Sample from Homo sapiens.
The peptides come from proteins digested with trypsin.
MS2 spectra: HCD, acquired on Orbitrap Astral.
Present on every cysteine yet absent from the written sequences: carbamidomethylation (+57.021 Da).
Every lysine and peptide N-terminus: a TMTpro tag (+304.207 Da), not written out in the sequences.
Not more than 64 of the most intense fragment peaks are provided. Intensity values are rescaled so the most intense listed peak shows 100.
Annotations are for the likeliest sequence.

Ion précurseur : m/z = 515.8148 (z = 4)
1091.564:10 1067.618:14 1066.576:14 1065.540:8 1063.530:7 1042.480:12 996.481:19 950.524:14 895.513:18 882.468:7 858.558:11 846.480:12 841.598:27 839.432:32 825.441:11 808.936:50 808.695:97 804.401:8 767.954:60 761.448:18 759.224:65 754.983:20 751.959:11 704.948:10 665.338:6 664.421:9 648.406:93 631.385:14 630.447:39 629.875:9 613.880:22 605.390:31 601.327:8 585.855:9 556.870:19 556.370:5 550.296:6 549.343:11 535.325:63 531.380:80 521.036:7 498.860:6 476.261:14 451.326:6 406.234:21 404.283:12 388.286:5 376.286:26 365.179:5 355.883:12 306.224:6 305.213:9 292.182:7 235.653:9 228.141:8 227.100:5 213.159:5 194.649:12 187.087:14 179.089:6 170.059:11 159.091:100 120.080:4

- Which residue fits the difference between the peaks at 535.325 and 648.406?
  Delta = 113.081; match: leucine or isoleucine (L/I) (residue mass 113.084).

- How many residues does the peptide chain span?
  Length: 9 residues.

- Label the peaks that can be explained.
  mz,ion
451.33,y1 +K
498.86,y3 2+ +LK
556.37,y4 2+ +D
613.88,y5 2+ +D
404.28,b1 +V
535.33,b2 +M
648.41,b3 +I
376.29,a1
159.09,Imm-W
305.21,tag ion

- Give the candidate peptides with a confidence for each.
  VMIWDDLKK
How sure: very strong
Competing matches: none

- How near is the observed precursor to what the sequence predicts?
  The theoretical value, m/z 515.8153, yields a relative error of -1.0 ppm.

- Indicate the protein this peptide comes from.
  WD repeat domain phosphoinositide-interacting protein 3 (WDR45B, Q5MNZ6), residues 82 to 90.

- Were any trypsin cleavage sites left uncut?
  The number of missed sites is 1: after K8.

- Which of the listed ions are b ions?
  b1, b2 and b3.